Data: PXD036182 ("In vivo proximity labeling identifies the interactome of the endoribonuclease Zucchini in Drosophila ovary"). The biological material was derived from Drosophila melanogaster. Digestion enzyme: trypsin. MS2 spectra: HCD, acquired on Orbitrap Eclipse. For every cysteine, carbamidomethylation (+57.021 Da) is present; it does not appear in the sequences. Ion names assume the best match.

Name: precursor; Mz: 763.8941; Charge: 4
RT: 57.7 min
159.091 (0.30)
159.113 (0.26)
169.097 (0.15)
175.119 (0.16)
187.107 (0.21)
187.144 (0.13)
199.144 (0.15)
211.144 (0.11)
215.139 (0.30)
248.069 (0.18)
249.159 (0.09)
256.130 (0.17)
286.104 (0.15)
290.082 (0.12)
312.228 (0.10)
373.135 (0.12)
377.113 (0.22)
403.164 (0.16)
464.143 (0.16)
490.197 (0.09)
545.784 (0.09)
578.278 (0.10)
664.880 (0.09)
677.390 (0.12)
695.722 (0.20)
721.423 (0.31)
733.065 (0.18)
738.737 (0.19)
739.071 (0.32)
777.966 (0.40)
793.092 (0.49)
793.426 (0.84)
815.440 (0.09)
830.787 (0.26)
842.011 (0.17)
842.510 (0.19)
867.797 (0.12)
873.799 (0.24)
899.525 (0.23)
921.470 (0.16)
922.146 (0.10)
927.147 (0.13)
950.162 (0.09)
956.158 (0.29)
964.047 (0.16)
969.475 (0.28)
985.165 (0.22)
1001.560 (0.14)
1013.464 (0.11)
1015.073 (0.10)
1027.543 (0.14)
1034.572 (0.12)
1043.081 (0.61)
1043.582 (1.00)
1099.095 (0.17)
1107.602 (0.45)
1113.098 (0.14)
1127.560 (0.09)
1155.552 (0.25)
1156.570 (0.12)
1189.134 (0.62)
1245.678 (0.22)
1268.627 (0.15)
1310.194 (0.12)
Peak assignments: 175.119 y1 +R, 664.880 y11^2+, 721.423 y12^2+ +L, 777.966 y13^2+ +L, 842.011 y14^2+ +K, 899.525 y15^2+ +D, 964.047 y16^2+ +E, 1043.081 y18^2+ +GT, 695.722 y18^3+, 1107.602 y19^2+ +E, 738.737 y19^3+, 1189.134 y20^2+ +Y, 793.092 y20^3+, 1245.678 y21^2+ +L, 830.787 y21^3+, 1310.194 y22^2+ +E, 873.799 y22^3+, 927.147 y23^3+ +C, 956.158 y24^3+ +S, 985.165 y25^3+ +S, 187.107 b2 +VS, 1034.572 y18-NH3^2+, 1099.095 y19-NH3^2+, 169.097 b2-H2O, 256.130 b3-H2O, 159.113 a2, 199.144 int(VV), 248.069 int(SC), 290.082 int(CE), 312.228 int(LVV), 377.113 int(SCE), 403.164 int(CEL), 464.143 int(SSCE), 490.197 int(SCEL), 159.091 W immonium, 739.071 y19^3+ iso1, 793.426 y20^3+ iso1, 842.510 y14^2+ iso1, 1043.582 y18^2+ iso1
Peptide: VSSCELYEGTEDKLLVVQFRAPWVAR
Est. probability: 0.99
Mass error: -0.5 ppm
Share of listed intensity explained: 75%
Cleavages seen: 15 of 25
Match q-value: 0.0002
Protein: Proteasome assembly chaperone 2 (Dmel\CG12321, Q9VEC2)
Protein positions: 70-95
Taxon: Drosophila melanogaster
Observed mass: 3051.547 Da
Residues the ladder does not order: G9-T10, V16-A25